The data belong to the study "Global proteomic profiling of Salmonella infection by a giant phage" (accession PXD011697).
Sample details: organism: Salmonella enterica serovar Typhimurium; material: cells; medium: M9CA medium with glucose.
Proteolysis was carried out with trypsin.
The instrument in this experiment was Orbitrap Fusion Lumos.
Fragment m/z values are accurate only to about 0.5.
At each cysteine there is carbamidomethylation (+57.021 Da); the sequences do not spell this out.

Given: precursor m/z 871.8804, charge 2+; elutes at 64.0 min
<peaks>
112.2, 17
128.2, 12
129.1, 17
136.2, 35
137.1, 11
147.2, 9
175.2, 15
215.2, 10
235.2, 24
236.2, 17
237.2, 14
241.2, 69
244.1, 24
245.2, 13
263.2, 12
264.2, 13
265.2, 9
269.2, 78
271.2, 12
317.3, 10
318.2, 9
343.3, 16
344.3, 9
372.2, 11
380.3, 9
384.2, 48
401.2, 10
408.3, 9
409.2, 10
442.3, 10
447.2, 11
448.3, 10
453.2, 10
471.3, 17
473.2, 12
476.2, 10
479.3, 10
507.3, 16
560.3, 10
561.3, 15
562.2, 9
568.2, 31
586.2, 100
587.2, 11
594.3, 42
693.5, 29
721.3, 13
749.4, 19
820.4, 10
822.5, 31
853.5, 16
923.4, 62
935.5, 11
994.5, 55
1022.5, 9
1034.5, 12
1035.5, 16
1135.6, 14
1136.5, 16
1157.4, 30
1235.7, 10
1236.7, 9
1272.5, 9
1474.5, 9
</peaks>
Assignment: (+26)-IEDSDYATEVSNMSR
Confidence in the match: good
PTMs: an acetaldehyde adduct on the N-terminus; Theoretical neutral mass: 1741.7465 Da; Cleavages seen: 11 of 14; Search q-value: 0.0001; Observed mass: 1741.746 Da
Peak annotations:
y1	175.2
y4	507.3
y5	594.3
y6	693.5
y7	822.5
y8	923.4
y9	994.5
y10	1157.4
y11	1272.5
y13	1474.5
b2	269.2
b3	384.2
b4	471.3
b5	586.2
b6	749.4
b7	820.4
y2-18	244.1
b4-18	453.2
b5-18	568.2
a1	112.2
a2	241.2
a6	721.3
immonium Y	136.2
b5 13C	587.2